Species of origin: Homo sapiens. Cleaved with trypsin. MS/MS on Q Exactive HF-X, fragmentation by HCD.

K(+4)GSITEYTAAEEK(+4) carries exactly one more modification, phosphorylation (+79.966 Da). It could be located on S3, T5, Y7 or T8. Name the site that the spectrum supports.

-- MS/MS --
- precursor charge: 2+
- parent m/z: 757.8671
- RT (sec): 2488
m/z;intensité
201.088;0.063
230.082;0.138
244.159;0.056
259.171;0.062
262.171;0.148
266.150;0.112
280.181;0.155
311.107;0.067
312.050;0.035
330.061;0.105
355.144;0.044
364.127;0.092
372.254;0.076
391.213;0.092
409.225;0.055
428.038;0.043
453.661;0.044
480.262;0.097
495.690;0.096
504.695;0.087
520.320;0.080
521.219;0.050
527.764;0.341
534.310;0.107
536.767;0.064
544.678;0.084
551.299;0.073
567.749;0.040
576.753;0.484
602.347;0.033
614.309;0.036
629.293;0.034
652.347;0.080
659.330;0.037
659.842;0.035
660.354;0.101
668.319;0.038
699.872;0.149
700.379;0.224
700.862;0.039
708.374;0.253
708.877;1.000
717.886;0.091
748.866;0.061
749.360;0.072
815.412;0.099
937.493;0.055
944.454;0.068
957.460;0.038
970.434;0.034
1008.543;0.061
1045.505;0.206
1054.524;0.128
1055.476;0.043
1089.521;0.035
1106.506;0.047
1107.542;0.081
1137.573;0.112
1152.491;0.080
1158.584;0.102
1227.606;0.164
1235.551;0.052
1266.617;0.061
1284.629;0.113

With the modification on S3 there is a fit to y9+ at 1045.505 and y10+ at 1158.584; with it on T5 there is not. Modification at S3 explains y7+ at 815.412, y9+ at 1045.505 and y10+ at 1158.584; modification at Y7 does not. When tested against y7+ at 815.412, y9+ at 1045.505 and y10+ at 1158.584, the placement at S3 holds and the placement at T8 does not. The modification resides on S3; written in full, K(+4)GS(ph)ITEYTAAEEK(+4).

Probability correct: 0.99
Ions assigned:
201.088,internal-AE
259.171,b3-H3PO4+
262.171,y2-H2O+
280.181,y2+
372.254,b4-H3PO4+
391.213,y3-H2O+
409.225,y3+
480.262,y4+
551.299,y5+
602.347,b6-H3PO4+
614.309,y11-H3PO4++
652.347,y6+
708.877,precursor-H3PO4++
748.866,precursor-H2O++
749.360,precursor-NH3++
815.412,y7+
937.493,b9-H3PO4+
944.454,y8+
1045.505,y9+
1106.506,b10+
1137.573,b11-H3PO4+
1158.584,y10+
1227.606,y11-H3PO4+
1235.551,b11+
1266.617,b12-H3PO4+
1284.629,y12-H3PO4+